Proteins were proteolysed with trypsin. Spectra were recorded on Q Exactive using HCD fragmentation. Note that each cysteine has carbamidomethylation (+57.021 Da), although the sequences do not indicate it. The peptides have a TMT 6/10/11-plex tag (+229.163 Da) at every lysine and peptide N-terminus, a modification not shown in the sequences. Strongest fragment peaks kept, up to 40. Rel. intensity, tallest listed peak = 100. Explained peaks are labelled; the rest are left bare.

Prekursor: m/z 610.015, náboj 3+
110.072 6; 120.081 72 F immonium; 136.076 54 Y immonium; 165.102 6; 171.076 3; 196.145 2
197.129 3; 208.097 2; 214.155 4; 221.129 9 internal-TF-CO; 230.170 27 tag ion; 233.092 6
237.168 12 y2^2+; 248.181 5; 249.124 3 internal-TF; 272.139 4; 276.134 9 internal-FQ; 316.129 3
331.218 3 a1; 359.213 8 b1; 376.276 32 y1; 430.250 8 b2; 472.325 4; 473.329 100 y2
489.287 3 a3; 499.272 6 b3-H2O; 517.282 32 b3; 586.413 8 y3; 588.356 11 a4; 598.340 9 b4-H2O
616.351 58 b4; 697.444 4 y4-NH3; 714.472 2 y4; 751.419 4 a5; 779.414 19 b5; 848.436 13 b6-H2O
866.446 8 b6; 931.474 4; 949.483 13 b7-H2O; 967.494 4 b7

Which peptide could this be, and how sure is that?
EASVYSTFQLPK
How sure: 99%

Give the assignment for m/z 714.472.
m/z 714.472 is identified as y4, representing the last 4 residues (QLPK), charge 1+.

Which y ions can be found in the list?
y1, y2, y3 and y4.

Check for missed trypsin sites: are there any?
None present.

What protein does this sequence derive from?
40S ribosomal protein S26 (PF3D7_0217800, O96258), residues 55 to 66.